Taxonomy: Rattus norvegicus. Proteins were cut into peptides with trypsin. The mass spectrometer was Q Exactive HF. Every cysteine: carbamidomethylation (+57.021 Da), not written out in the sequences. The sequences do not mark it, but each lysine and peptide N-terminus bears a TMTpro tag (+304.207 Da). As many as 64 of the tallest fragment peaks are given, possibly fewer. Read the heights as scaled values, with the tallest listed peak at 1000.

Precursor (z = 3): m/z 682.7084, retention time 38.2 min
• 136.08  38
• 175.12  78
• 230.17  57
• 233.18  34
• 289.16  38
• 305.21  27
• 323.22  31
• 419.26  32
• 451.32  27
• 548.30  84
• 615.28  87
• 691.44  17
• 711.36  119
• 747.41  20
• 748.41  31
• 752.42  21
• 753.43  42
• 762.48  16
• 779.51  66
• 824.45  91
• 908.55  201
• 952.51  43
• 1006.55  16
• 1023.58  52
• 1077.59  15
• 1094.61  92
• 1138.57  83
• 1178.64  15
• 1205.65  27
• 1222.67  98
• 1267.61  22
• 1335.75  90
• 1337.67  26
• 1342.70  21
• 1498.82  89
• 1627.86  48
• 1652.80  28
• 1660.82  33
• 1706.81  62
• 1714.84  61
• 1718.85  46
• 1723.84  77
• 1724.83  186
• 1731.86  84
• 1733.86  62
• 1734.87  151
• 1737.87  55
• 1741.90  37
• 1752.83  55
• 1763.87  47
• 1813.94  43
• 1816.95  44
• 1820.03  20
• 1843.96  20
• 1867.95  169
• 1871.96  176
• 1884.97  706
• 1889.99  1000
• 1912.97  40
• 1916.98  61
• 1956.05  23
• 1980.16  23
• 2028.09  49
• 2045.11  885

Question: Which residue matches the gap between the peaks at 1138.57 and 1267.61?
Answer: Gap 129.04: glutamate (E), residue mass 129.04.

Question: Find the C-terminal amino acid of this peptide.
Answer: Arginine (R)

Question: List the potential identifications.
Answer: NEYLQADEATKR - very strong, 99%

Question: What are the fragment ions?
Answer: 136.08 imm Y | 175.12 y_1 | 305.21 whole tag | 419.26 b_1 | 548.30 b_2 | 691.44 y_3-NH3 | 711.36 b_3 | 762.48 y_4-NH3 | 779.51 y_4 | 824.45 b_4 | 908.55 y_5 | 952.51 b_5 | 1006.55 y_6-NH3 | 1023.58 y_6 | 1077.59 y_7-NH3 | 1094.61 y_7 | 1138.57 b_7 | 1205.65 y_8-NH3 | 1222.67 y_8 | 1267.61 b_8 | 1335.75 y_9 | 1498.82 y_10 | 1627.86 y_11

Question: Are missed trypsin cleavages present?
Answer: 1, on the C-terminal side of K11.

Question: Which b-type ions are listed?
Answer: b1, b2, b3, b4, b5, b7 and b8.

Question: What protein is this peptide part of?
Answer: E3 ubiquitin-protein ligase RNF14 (Rnf14, A6J3G1), residues 367 to 378 (shared; other genes: 1).

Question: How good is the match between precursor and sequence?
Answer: m/z (calc) = 682.7086; error = -0.2 ppm.